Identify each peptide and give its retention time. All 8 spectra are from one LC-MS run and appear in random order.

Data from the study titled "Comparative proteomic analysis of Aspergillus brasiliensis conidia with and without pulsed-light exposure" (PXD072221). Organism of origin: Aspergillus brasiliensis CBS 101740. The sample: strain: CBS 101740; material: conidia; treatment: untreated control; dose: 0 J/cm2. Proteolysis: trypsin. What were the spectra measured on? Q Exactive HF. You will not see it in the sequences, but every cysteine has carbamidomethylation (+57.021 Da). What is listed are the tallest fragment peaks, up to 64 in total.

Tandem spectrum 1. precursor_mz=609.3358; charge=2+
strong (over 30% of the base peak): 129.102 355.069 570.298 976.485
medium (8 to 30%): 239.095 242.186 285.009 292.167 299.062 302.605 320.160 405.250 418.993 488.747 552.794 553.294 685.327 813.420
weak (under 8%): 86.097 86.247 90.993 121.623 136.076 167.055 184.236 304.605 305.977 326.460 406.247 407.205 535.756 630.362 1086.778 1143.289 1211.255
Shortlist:
- LKYKDPNSPR, 0.99
Fragment matches: imm L/I = 86.10 | imm Y = 136.08 | b2 = 242.19 | internal KY = 292.17 | b3 = 405.25 | y8^2 = 488.75 | y9^2 = 552.79 | y9^2 M+1 = 553.29 | y5 = 570.30 | b5-H2O = 630.36 | y6 = 685.33 | y7 = 813.42 | y8 = 976.49
RT (min): 6.2

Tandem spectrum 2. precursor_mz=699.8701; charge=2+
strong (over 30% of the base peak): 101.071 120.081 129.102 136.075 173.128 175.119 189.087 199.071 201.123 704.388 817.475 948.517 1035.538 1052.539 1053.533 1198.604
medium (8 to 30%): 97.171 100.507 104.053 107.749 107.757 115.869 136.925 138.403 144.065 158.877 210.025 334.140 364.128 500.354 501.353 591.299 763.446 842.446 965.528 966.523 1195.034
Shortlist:
- TVYSMIITDTVR, 0.99
Fragment matches: imm M = 104.05 | imm Y = 136.08 | a2 = 173.13 | y1 = 175.12 | b2 = 201.12 | y5 = 591.30 | y6 = 704.39 | y7 = 817.48 | y8 = 948.52 | y9 = 1035.54 | y10 = 1198.60
RT (min): 64.3

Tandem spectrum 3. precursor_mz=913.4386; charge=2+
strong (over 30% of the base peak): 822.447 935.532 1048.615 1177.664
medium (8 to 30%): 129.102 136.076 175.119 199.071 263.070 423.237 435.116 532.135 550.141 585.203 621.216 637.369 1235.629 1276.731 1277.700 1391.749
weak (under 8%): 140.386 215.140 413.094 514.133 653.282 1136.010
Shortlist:
- M(+15.99)DGDDVELLGQTLTFR, 0.99
Fragment matches: y1 = 175.12 | b2-CH4SO = 199.07 | internal TL = 215.14 | b2 = 263.07 | y3 = 423.24 | b4 = 435.12 | b5-H2O = 532.14 | b5 = 550.14 | y5 = 637.37 | y7 = 822.45 | y8 = 935.53 | y9 = 1048.62 | y10 = 1177.66 | y11 = 1276.73 | y12 = 1391.75
RT (min): 80.8

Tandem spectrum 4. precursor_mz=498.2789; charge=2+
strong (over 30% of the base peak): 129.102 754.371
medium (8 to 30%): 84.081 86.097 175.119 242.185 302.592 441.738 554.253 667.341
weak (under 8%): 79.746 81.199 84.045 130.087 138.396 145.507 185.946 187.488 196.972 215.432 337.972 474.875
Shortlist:
- IKSIYTDR, 0.99
Fragment matches: imm K-NH3 = 84.08 | imm L/I = 86.10 | y1 = 175.12 | b2 = 242.19 | y7^2 = 441.74 | y4 = 554.25 | y5 = 667.34 | y6 = 754.37
RT (min): 12.5

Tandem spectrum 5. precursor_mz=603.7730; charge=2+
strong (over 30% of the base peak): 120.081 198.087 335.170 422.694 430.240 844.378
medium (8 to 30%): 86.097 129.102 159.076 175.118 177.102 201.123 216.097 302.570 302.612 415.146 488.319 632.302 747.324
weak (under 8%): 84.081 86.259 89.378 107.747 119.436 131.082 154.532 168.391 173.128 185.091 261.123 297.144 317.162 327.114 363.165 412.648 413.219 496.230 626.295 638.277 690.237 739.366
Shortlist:
- ASGFPDSDPASR, 0.99
Fragment matches: imm F = 120.08 | a2 = 131.08 | b2 = 159.08 | y1 = 175.12 | b3-H2O = 198.09 | b3 = 216.10 | a4 = 335.17 | b4 = 363.17 | y4-NH3 = 413.22 | internal PDSD = 415.15 | y8^2 = 422.69 | y4 = 430.24 | y9^2 = 496.23 | y6 = 632.30 | y7 = 747.32 | y8 = 844.38
RT (min): 24.7

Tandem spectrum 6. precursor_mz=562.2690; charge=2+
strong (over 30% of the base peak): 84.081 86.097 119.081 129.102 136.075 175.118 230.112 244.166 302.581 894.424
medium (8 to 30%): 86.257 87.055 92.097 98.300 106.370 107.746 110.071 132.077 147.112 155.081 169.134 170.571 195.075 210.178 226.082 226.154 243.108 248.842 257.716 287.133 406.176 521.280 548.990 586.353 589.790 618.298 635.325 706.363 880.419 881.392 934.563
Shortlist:
- TQGMANAFQR, 0.99
Fragment matches: imm N = 87.06 | y1 = 175.12 | b2 = 230.11 | b3 = 287.13 | y4 = 521.28 | y5-NH3 = 618.30 | y5 = 635.33 | y6 = 706.36 | y8 = 894.42
RT (min): 24.3

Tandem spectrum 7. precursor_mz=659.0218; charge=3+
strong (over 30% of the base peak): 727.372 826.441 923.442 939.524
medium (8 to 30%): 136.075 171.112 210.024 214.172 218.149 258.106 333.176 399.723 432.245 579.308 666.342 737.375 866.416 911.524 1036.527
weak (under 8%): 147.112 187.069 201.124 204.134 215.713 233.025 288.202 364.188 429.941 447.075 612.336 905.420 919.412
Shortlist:
- LRDAGVDVIIGEASFVDAK, 0.99
Fragment matches: y1 = 147.11 | internal IG = 171.11 | internal DA = 187.07 | y2-NH3 = 201.12 | y2 = 218.15 | internal GEA = 258.11 | y3 = 333.18 | b7^2 = 364.19 | y4 = 432.25 | y5 = 579.31 | b6 = 612.34 | y6 = 666.34 | b7 = 727.37 | y7 = 737.38 | b8 = 826.44 | y8 = 866.42 | y9-H2O = 905.42 | a9 = 911.52 | y9 = 923.44 | b9 = 939.52 | y10 = 1036.53
RT (min): 68.3

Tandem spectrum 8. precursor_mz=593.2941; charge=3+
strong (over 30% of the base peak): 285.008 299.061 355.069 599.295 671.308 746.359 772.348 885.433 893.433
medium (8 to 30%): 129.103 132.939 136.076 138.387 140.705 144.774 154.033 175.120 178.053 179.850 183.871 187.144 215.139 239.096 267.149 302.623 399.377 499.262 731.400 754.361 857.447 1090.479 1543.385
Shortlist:
- RVQDGDTLFFFNYR, 0.99
Fragment matches: imm Y = 136.08 | y1 = 175.12 | internal TL-CO = 187.14 | internal TL = 215.14 | b4 = 499.26 | y4 = 599.30 | b6 = 671.31 | y5 = 746.36 | b7-H2O = 754.36 | b7 = 772.35 | a8 = 857.45 | b8 = 885.43 | y6 = 893.43
RT (min): 67.2